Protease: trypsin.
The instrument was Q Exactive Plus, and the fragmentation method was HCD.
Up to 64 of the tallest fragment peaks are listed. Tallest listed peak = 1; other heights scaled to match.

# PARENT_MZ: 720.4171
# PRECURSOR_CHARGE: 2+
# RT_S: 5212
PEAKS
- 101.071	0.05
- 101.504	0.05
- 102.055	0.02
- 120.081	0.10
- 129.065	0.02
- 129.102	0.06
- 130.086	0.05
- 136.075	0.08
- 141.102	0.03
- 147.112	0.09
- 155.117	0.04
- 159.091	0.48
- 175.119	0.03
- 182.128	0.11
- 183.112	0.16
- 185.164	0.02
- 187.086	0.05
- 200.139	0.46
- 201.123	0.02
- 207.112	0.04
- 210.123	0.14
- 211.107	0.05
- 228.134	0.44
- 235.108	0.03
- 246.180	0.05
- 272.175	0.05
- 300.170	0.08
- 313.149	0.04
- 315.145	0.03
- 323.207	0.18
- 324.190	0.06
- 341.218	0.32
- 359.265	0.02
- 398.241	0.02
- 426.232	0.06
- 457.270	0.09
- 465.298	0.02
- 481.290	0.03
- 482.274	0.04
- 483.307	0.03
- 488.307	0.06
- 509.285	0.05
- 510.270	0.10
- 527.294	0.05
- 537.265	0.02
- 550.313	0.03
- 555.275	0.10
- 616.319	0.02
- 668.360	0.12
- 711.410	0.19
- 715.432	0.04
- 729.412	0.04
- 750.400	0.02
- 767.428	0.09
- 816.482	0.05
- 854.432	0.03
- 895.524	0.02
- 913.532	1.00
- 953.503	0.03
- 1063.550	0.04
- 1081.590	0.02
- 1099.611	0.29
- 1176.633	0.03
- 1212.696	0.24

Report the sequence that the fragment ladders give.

At charge 2+, a precursor m/z of 720.4171 gives a neutral mass of 1438.820 Da.

y-ion series, C-terminus onward, starting at 19.018 (water plus a proton):
y1 147.112: +128.094 = K
y2 246.180: +99.068 = V
y3 359.265: +113.085 = L/I
y4 488.307: +129.042 = E
y6 715.432: +227.125 = a gap that could be A + R, or L/I + N, or Q + V
y7 816.482: +101.050 = T
y8 913.532: +97.050 = P
y9 1099.611: +186.079 = W
y10 1212.696: +113.085 = L/I
Between the last y ion and the whole peptide (MH+): 227.13 = a gap that could be A + R, or L/I + N, or Q + V

b series | from N-terminus | start H+ (1.007):
b2 228.134: +227.127 = a gap that could be A + R, or L/I + N, or Q + V
b3 341.218: +113.084 = L/I
b4 527.294: +186.076 = W

These singly charged ions give only part of the sequence: [227.127 Da]LWPT[227.125 Da]ELVK. I and L are not distinguished.

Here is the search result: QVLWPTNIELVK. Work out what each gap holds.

Gap 227.127 -> QV (227.127)
Gap 227.125 -> NI (227.127)
The whole peptide comes to 1438.818 Da, against 1438.820 measured.

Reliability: 99%
Fragment assignments: 147.112 y1; 246.180 y2; 359.265 y3; 488.307 y4; 715.432 y6; 816.482 y7; 913.532 y8; 457.270 y8++; 1099.611 y9; 550.313 y9++; 1212.696 y10; 228.134 b2; 341.218 b3; 527.294 b4; 129.102 y1-H2O; 130.086 y1-NH3; 895.524 y8-H2O; 210.123 b2-H2O; 211.107 b2-NH3; 323.207 b3-H2O; 324.190 b3-NH3; 509.285 b4-H2O; 510.270 b4-NH3; 1063.550 b9-H2O; 1176.633 b10-H2O; 101.071 a1; 200.139 a2; 711.410 precursor-H2O++; 272.175 int LW-CO; 300.170 int LW; 313.149 int PTN; 426.232 int PTNI; 555.275 int PTNIE; 668.360 int PTNIEL; 102.055 imm. E; 159.091 imm. W